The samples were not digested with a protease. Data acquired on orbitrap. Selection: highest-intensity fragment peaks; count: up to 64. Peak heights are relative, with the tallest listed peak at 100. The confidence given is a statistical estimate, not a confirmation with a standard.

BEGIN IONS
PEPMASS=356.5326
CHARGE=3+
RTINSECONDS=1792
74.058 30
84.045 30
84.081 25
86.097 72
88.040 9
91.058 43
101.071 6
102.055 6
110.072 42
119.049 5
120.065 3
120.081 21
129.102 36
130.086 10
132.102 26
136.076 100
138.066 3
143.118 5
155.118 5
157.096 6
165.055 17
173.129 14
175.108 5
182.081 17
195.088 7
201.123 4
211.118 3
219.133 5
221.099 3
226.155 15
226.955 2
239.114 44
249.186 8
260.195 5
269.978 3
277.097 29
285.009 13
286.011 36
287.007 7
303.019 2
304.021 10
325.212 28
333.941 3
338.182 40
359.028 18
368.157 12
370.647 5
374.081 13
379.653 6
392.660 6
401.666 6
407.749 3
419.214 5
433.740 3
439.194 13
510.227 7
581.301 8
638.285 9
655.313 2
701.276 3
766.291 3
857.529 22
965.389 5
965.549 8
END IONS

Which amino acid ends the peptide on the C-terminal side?
Leucine or isoleucine (L/I)

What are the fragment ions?
132.102 y1, 239.114 b2, 368.157 b3, 439.194 b4, 510.227 b5, 638.285 b6, 419.214 b8++, 211.118 a2, 84.045 imm(E-H2O), 84.081 imm(K-NH3), 86.097 imm(L/I), 101.071 imm(Q), 102.055 imm(E), 110.072 imm(H)

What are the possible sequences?
THEAAQKAVL - 99%

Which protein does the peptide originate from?
Polyadenylate-binding protein 5 (PABPC5, Q96DU9), residues 248 to 257.

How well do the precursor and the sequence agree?
The calculated value is m/z 356.5330, and the resulting error is -1.1 ppm.

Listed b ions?
b2, b3, b4, b5, b6 and b8.